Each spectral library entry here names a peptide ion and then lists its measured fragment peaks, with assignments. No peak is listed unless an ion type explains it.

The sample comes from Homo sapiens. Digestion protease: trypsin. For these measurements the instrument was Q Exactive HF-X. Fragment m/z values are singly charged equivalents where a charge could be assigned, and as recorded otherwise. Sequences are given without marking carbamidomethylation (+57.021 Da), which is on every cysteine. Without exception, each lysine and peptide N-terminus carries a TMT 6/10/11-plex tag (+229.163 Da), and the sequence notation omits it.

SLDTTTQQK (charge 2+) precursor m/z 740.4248
<pre>
230.17 = 64 (whole tag)
289.21 = 5 (a1)
317.20 = 17 (b1)
376.28 = 16 (y1)
402.29 = 5 (a2)
430.29 = 7 (b2)
487.31 = 2 (y2-NH3)
504.34 = 12 (y2)
545.31 = 35 (b3)
615.37 = 2 (y3-NH3)
632.39 = 7 (y3)
646.36 = 6 (b4)
729.40 = 2 (b5-H2O)
733.44 = 8 (y4)
747.41 = 6 (b5)
820.46 = 2 (a6)
830.45 = 3 (b6-H2O)
834.49 = 6 (y5)
848.46 = 3 (b6)
935.54 = 14 (y6)
948.52 = 3 (a7)
958.51 = 2 (b7-H2O)
976.52 = 6 (b7)
1050.57 = 6 (y7)
1104.57 = 5 (b8)
1163.65 = 3 (y8)
1479.85 = 100 (parent)
</pre>
Chance of being right: 99%